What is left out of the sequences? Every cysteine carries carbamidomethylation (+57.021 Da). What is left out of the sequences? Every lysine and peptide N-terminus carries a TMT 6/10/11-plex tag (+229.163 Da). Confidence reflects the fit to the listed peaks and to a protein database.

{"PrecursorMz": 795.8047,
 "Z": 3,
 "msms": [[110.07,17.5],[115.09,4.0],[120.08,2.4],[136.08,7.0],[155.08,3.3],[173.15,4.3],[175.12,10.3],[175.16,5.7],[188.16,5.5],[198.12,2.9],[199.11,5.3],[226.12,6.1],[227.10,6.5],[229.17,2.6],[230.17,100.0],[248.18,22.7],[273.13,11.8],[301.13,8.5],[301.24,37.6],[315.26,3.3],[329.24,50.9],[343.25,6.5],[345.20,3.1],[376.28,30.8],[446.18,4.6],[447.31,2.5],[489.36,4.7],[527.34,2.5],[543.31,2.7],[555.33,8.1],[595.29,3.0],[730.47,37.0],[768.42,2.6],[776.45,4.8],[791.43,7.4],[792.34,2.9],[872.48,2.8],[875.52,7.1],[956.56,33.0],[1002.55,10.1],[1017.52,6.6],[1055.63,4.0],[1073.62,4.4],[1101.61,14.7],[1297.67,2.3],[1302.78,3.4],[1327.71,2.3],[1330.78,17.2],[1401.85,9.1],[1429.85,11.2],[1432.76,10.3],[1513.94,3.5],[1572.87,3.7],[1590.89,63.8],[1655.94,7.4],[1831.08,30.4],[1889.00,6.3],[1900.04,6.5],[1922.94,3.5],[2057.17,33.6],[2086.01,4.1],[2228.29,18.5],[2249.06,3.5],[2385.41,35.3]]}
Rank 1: VPEPGYTKVPEPGSIK, 0.99
Modified residues: only the fixed ones
Formula: C102[13C]12H184N21[15N]3O30
Error: -0.0 ppm
Explained intensity: 62%
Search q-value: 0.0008
Source protein: Small proline-rich protein 3 (SPRR3, Q9UBC9)
Location: 101-116
Order not shown by the fragments: P2-E3, P4-Y6, T7-K8, P10-E11, P12-S14
Peak annotations:
- imm(Y), 136.08
- internal PG, 155.08
- internal PE-CO, 199.11
- internal PE, 227.10
- cleaved tag, 230.17
- a1, 301.24
- b1, 329.24
- y1, 376.28
- y2, 489.36
- a3, 527.34
- b3, 555.33
- y5, 730.47
- internal PGYTK, 776.45
- b6, 872.48
- internal PGYTKV, 875.52
- y7, 956.56
- y8, 1055.63
- a8, 1302.78
- b8, 1330.78
- a9, 1401.85
- b9, 1429.85
- y10, 1513.94
- b11, 1655.94
- y13, 1831.08
- y15, 2057.17
- prec, 2385.41

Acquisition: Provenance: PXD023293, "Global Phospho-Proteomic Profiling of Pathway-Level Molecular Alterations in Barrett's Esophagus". organism=Homo sapiens. Sample details: material: esophageal biopsy; multiplexed: Barrett's esophagus, paired adjacent normal and non-Barrett's control biopsies. Cleavage enzyme: trypsin. For these measurements the instrument was Q Exactive HF-X. Fragment peaks have been charge-reduced to 1+ wherever their charge could be determined.